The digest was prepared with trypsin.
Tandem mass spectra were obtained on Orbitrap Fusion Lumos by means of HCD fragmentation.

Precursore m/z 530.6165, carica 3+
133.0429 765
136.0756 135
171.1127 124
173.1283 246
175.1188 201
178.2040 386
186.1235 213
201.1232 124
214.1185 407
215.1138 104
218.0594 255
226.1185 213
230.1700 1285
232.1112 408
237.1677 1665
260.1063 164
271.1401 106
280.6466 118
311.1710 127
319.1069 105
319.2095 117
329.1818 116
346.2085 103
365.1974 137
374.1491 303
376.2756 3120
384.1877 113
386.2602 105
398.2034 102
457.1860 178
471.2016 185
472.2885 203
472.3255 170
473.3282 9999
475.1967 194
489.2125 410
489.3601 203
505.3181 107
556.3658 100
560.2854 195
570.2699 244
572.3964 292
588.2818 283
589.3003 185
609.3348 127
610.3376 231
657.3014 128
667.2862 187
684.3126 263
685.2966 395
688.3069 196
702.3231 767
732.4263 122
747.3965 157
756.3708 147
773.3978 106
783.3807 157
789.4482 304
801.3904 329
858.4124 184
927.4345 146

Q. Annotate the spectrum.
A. 376.2756 y1, 473.3282 y2, 237.1677 y2(2+), 572.3964 y3, 732.4263 y4, 789.4482 y5, 171.1127 b2, 329.1818 b4, 489.2125 b5, 588.2818 b6, 702.3231 b7, 801.3904 b8, 858.4124 b9, 311.1710 b4-H2O, 471.2016 b5-H2O, 570.2699 b6-H2O, 684.3126 b7-H2O, 685.2966 b7-NH3, 783.3807 b8-H2O, 560.2854 a6, 773.3978 a8, 186.1235 internal VN-CO, 214.1185 internal VN, 218.0594 internal GC[Carbamidomethyl], 232.1112 internal C[Carbamidomethyl]V-CO, 260.1063 internal C[Carbamidomethyl]V, 271.1401 internal NVG, 319.1069 internal GTC[Carbamidomethyl], 374.1491 internal C[Carbamidomethyl]VN, 475.1967 internal TC[Carbamidomethyl]VN, 133.0429 imm C(cam), 230.1700 whole tag

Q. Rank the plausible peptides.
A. LGGTC[Carbamidomethyl]VNVGC[Carbamidomethyl]VPK[TMT6plex] (very high, 99%)

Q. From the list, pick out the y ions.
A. y1, y2, y3, y4 and y5.

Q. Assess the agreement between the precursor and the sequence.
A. Since the calculated m/z is 530.6162, the error works out to +0.5 ppm.